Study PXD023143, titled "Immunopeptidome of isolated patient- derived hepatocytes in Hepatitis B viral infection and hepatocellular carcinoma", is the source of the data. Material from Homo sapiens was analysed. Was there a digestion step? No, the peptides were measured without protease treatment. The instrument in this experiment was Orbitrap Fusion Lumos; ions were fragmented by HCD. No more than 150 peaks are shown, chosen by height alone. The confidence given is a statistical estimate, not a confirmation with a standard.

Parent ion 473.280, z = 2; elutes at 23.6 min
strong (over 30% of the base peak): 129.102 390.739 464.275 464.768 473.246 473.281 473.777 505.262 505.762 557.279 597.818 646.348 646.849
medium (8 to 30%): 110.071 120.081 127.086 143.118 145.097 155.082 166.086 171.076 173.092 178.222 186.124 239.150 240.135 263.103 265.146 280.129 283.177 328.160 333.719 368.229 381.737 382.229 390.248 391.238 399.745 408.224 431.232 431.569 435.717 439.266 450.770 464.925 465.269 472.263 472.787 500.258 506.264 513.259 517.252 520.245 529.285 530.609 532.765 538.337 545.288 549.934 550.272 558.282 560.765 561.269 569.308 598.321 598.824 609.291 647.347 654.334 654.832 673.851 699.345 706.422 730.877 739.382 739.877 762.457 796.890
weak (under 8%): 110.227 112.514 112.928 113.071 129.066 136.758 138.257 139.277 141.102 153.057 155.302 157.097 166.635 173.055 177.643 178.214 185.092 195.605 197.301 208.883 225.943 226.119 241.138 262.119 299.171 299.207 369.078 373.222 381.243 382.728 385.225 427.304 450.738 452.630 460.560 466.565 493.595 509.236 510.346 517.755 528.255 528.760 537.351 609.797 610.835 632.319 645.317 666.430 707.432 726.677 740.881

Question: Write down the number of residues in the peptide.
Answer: Residues: 8.

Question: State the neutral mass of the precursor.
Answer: 944.545 Da, from (m/z − 1.00728) × 2.

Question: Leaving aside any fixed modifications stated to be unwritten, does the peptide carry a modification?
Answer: Yes. The peptide carries the following: cyclisation to pyroglutamate on the N-terminus.

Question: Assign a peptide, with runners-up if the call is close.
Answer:
  (pyro)-QKKAVKNF | almost certain

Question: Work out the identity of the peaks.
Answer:
120.08	F immonium
166.09	y1
240.14	b2
262.12	y2-H2O
263.10	y2-NH3
280.13	y2
299.21	internal KAV
333.72	b6++
368.23	b3
381.74	b7-H2O++
382.23	b7-NH3++
382.73	b7-NH3++ M+1
390.74	b7++
391.24	b7++ M+1
408.22	y3
427.30	internal KKAV
439.27	b4
464.28	precursor-H2O++
464.77	precursor-NH3++
465.27	precursor-NH3++ M+1
473.28	precursor++
538.34	b5
666.43	b6
706.42	y6
762.46	b7-H2O

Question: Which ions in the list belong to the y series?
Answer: y1, y2, y3 and y6.

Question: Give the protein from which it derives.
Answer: Catalase (CAT, P04040), residues 475 to 482 (not unique: other genes encoding it, 1).

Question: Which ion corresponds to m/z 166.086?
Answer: The signal at m/z 166.086 corresponds to y1, namely the last residue (F), charge 1+.

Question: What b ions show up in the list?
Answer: b2, b3, b4, b5, b6 and b7.